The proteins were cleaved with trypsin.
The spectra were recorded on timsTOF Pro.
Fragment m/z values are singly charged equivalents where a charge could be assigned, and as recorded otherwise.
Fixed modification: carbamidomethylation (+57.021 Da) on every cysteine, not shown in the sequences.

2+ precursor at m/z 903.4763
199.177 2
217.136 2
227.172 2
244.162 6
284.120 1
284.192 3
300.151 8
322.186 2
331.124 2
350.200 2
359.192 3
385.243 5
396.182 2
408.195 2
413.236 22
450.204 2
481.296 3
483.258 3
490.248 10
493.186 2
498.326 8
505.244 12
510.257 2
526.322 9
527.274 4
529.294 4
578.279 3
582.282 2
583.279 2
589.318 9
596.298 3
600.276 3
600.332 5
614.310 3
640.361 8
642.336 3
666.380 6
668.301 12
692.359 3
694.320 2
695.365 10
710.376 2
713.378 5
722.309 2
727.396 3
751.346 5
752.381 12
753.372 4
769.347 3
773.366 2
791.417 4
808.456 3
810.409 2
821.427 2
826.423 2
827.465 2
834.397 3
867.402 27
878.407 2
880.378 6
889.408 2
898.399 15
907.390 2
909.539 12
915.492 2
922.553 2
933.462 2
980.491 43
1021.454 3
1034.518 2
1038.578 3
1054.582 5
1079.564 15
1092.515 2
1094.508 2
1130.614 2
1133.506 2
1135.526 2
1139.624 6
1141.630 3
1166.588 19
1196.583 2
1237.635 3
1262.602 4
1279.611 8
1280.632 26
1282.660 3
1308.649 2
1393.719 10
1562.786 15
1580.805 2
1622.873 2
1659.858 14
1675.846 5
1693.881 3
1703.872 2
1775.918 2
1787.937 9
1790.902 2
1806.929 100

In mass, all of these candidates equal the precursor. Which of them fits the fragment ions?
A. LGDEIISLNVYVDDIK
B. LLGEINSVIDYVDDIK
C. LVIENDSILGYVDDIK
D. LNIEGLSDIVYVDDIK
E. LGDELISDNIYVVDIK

Option B. Tally of matched b and y ions: 6 for A, 17 for B, 6 for C, 10 for D and 1 for E.

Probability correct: 99%
Peak annotations: 490.248 y4, 589.318 y5, 752.381 y6, 867.402 y7, 980.491 y8, 1079.564 y9, 1166.588 y10, 1280.632 y11, 1393.719 y12, 227.172 b2, 284.192 b3, 413.236 b4, 526.322 b5, 640.361 b6, 727.396 b7, 1054.582 b10, 1659.858 b15, 1262.602 y11-H2O, 753.372 y13-NH3^2, 1675.846 y15-NH3, 710.376 b7-NH3, 808.456 b8-H2O, 199.177 a2, 385.243 a4, 498.326 a5